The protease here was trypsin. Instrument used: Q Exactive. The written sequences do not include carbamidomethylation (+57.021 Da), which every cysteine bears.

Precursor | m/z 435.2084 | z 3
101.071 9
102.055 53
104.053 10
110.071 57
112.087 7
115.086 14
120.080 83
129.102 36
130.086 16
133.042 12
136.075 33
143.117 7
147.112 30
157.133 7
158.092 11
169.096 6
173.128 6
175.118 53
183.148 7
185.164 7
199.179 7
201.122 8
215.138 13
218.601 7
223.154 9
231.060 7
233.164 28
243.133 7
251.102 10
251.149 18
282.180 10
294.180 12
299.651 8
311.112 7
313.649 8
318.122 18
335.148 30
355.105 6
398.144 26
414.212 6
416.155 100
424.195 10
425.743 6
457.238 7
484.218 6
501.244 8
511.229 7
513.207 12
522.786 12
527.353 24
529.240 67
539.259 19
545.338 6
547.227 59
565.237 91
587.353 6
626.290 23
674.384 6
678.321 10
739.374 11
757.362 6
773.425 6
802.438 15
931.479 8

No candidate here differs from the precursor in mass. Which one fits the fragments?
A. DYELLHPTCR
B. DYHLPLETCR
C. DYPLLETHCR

Select B (DYHLPLETCR).

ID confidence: 0.99
Fragment matches:
175.118  y1+
335.148  y2+
218.601  y3++
565.237  y4+
678.321  y5+
416.155  b3+
529.240  b4+
626.290  b5+
313.649  b5++
739.374  b6+
158.092  y1-NH3+
318.122  y2-NH3+
547.227  y4-H2O+
757.362  y6-H2O+
398.144  b3-H2O+
511.229  b4-H2O+
251.102  a2+
501.244  a4+
215.138  internal-LE-CO
223.154  internal-HL-CO
243.133  internal-LE
251.149  internal-HL
414.212  internal-YHL
102.055  immonium E
110.071  immonium H
112.087  immonium R-NH3
133.042  immonium C(cam)
136.075  immonium Y